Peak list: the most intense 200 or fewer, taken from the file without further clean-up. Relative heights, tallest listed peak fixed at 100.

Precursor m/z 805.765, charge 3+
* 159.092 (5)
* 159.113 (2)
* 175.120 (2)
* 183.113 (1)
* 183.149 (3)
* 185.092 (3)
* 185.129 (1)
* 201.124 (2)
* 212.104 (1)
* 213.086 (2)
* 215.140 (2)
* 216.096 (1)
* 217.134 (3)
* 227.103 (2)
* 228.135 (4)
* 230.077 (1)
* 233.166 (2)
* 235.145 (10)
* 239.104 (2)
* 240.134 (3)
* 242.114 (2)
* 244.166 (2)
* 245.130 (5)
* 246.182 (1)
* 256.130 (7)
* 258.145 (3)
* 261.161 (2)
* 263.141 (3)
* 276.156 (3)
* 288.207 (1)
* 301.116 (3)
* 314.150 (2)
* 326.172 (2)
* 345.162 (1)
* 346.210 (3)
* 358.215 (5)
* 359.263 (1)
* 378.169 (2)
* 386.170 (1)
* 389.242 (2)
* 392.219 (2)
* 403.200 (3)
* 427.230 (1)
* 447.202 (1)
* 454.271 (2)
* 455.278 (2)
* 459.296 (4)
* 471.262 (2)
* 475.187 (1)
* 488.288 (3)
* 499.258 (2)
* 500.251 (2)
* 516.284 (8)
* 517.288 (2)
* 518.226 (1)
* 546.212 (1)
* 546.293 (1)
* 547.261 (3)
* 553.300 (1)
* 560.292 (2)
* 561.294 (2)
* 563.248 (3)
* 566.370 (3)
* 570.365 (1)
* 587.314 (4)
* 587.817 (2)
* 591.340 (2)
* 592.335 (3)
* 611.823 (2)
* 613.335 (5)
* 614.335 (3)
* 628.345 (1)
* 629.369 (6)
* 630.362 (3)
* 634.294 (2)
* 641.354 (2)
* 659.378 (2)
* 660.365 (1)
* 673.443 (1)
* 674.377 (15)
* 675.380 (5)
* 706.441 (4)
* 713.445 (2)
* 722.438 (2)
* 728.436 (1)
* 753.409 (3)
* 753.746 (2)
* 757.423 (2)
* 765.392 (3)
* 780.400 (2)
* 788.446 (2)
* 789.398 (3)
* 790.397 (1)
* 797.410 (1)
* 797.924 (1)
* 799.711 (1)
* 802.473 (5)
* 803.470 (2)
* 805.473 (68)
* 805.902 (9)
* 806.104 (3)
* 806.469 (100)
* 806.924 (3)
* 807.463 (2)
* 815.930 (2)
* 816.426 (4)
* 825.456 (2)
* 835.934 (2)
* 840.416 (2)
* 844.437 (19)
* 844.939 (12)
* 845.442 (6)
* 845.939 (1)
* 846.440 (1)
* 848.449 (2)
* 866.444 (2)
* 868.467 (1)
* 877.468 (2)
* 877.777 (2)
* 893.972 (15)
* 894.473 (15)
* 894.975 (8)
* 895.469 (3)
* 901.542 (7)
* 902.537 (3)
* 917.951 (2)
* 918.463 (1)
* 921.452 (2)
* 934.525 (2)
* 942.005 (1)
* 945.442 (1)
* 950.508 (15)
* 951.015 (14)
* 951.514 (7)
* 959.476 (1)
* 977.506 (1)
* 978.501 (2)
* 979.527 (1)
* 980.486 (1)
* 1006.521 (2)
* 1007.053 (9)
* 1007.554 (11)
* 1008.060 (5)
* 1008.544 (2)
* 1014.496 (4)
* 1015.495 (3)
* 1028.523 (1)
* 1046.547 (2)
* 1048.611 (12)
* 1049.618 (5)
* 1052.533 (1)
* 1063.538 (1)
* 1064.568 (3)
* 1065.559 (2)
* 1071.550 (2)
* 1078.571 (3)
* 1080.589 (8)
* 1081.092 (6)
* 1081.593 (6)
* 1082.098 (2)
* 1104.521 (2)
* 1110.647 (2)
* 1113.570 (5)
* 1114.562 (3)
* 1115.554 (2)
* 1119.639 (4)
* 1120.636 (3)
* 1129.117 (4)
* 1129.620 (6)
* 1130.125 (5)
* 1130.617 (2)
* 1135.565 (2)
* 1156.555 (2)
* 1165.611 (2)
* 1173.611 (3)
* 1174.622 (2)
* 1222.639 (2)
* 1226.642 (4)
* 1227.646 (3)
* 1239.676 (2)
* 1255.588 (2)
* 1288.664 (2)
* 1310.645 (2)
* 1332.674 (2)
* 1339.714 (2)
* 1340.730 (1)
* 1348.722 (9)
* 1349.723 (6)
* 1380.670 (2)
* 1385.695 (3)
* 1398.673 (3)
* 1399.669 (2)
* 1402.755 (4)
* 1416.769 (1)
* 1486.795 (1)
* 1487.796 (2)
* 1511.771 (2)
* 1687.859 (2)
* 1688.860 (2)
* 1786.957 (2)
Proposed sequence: [+57.0215]-TPFLLVGTQIDLRDDPSTIEK
Assignment confidence: 60%
Other contenders: anything else (40%)
Fragment matches: 276.156 (y2), 389.242 (y3), 674.377 (y6), 789.398 (y7), 1173.611 (y10), 587.314 (y10 2+), 765.392 (y13 2+), 815.930 (y14 2+), 1687.859 (y15), 844.437 (y15 2+), 893.972 (y16 2+), 950.508 (y17 2+), 1007.053 (y18 2+), 1080.589 (y19 2+), 1129.117 (y20 2+), 256.130 (b2), 403.200 (b3), 516.284 (b4), 629.369 (b5), 728.436 (b6), 258.145 (y2-H2O), 560.292 (y5-NH3), 1511.771 (y13-H2O), 942.005 (y17-NH3 2+), 228.135 (a2), 488.288 (a4), 358.215 (int(PFL)), 500.251 (int(DLRD)), 570.365 (int(PFLLV)), 517.288 (b4 13C), 587.817 (y10 2+ 13C), 675.380 (y6 13C), 790.397 (y7 13C), 844.939 (y15 2+ 13C), 845.442 (y15 2+ 13C2), 845.939 (y15 2+ 13C3), 894.473 (y16 2+ 13C), 894.975 (y16 2+ 13C2), 895.469 (y16 2+ 13C3), 951.015 (y17 2+ 13C), 951.514 (y17 2+ 13C2), 1007.554 (y18 2+ 13C), 1008.060 (y18 2+ 13C2), 1081.092 (y19 2+ 13C), 1081.593 (y19 2+ 13C2), 1082.098 (y19 2+ 13C3), 1129.620 (y20 2+ 13C), 1130.125 (y20 2+ 13C2), 1130.617 (y20 2+ 13C3), 1174.622 (y10 13C), 1688.860 (y15 13C)

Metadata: Organism of origin: Homo sapiens. Conditions of this sample: strain: HEK-293T; material: cells; genotype: Flag-CDK4 overexpression; treatment: anti-Flag immunoprecipitation; time: 48 h after transfection; extract: Flag M2-agarose pull-down, SDS-PAGE. Proteins were digested with trypsin. Spectra from Orbitrap Fusion Lumos, fragmentation method HCD.